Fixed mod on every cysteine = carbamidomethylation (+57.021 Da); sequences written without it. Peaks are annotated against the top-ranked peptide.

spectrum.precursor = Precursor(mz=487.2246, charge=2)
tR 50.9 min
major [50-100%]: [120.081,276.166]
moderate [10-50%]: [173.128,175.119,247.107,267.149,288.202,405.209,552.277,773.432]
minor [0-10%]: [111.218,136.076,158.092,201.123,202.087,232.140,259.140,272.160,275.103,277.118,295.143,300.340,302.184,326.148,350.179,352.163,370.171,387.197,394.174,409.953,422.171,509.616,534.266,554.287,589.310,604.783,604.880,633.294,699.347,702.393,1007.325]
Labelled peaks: Imm-F at 120.08 | Imm-Y at 136.08 | y(1)-NH3 at 158.09 | y(1) at 175.12 | a(2) at 247.11 | y(2)-NH3 at 259.14 | int(FF-CO) at 267.15 | b(2) at 275.10 | y(2) at 276.17 | int(FE) at 277.12 | int(FF) at 295.14 | y(5)^2+ at 350.18 | y(3)-H2O at 387.20 | a(3) at 394.17 | y(3) at 405.21 | b(3) at 422.17 | y(4)-H2O at 534.27 | y(4) at 552.28 | y(5) at 699.35
Match: [Gln->pyro-Glu]-QYFFETR - high
PTMs: cyclisation to pyroglutamate on the N-terminus | Molecular formula: C47H60N10O13 | Calculated mass: 972.4341 Da | Precursor error: +0.5 ppm | Species: Homo sapiens

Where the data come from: Source organism: Homo sapiens. For digestion, trypsin was used. Note that fragmentation was by HCD.